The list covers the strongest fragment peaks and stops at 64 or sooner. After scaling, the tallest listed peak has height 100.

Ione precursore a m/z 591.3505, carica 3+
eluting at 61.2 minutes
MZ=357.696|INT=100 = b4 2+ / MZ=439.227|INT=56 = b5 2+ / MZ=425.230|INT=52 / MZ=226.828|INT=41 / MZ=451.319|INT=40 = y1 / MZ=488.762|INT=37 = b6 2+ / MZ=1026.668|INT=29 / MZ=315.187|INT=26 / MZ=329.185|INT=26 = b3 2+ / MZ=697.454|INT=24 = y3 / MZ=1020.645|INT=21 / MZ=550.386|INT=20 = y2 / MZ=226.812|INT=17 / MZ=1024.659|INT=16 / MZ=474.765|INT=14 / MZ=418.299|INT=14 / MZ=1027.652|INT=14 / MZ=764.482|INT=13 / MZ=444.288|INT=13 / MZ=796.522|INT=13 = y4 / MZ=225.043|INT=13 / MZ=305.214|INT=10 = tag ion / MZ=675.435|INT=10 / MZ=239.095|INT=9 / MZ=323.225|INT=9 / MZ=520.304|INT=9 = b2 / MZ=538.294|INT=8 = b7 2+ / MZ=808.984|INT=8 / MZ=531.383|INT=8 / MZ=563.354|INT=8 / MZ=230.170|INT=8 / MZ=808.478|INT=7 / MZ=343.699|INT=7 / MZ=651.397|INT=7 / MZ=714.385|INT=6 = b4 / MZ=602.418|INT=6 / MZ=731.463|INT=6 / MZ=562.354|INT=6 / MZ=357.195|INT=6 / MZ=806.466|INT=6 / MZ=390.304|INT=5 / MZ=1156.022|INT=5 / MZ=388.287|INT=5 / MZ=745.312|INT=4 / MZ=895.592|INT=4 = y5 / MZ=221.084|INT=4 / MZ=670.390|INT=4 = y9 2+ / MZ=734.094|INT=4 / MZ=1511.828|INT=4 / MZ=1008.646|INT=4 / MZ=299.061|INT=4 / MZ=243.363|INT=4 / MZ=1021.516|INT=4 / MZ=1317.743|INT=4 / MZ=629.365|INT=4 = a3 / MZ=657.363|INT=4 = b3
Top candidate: [+304.2071]-QSHGYVVFVK[+304.2071] (prob. 0.99)
Modifications: a TMTpro tag on the N-terminus and a TMTpro tag on K10; Mass error: +1.1 ppm; Species: Bdellovibrio bacteriovorus; Observed mass: 1771.030 Da; Stretches of unproven order: none

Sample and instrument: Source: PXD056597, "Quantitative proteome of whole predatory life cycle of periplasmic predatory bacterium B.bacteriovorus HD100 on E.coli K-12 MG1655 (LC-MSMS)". Derived from Bdellovibrio bacteriovorus HD100. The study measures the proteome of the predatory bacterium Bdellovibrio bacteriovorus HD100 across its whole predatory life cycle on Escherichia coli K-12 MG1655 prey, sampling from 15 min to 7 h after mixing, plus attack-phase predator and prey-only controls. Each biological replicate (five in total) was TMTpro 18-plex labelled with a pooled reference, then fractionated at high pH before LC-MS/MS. The proteins underwent trypsin digestion. Instrument | Orbitrap Fusion Lumos.